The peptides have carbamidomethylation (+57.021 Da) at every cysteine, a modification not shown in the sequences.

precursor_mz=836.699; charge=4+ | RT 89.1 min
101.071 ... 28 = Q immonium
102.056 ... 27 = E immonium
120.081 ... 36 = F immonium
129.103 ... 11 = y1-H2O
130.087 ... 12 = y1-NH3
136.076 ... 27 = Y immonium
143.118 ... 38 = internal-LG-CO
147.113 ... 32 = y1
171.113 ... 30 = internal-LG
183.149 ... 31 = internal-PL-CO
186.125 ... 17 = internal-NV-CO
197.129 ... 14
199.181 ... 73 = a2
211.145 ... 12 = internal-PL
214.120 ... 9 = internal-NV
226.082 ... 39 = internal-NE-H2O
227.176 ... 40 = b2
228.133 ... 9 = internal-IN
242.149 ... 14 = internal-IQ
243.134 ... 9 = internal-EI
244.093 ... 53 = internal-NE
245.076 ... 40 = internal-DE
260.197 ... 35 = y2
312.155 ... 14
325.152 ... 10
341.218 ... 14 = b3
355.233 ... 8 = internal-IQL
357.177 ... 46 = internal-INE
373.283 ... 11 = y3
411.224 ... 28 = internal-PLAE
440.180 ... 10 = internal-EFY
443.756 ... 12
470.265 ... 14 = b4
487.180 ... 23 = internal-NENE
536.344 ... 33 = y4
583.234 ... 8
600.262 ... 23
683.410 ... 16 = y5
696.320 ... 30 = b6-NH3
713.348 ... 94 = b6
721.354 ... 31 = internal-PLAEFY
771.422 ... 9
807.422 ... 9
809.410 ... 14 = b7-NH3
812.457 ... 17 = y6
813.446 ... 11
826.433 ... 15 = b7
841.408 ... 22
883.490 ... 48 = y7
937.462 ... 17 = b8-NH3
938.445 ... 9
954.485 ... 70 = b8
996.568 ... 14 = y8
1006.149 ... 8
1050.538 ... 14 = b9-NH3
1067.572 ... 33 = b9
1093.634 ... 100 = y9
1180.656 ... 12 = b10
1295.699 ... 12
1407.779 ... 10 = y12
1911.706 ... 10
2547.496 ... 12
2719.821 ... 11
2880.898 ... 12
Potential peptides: {"IINENEIQLLGIENVDELNSPLAEFYILK": "99%"}
Share of listed intensity explained: 87% | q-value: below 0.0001 | Neutral mass: 3342.767 Da

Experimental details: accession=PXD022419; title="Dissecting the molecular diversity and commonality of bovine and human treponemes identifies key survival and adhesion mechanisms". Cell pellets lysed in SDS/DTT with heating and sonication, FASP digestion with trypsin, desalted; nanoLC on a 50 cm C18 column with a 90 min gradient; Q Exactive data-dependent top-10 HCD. Sample conditions: material: cell pellet. Proteins were cut into peptides with trypsin. Measured on Q Exactive.